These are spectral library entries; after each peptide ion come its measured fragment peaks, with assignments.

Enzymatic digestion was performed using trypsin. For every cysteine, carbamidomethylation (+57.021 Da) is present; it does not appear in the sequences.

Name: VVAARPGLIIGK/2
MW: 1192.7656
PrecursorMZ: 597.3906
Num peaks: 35
84.044 6
84.081 38 immonium K-NH3
86.096 100 immonium L/I
87.044 9
89.007 4
89.059 7
92.425 8
101.071 9
101.485 4
110.071 15
120.081 38
129.102 30 y1-H2O
130.086 6 y1-NH3
136.076 16
143.117 4
147.113 21 y1
171.149 25 a2
186.124 5 y2-H2O
199.144 9 b2
204.134 43 y2
215.139 4
228.095 4
230.077 5
265.234 5
309.181 16
317.218 9 y3
406.959 4
497.322 7 b5
525.421 4
764.469 6 b8
849.562 8 a9
877.560 25 b9
962.648 9 a10
990.637 15 b10
995.631 9 y10
Confidence: 99%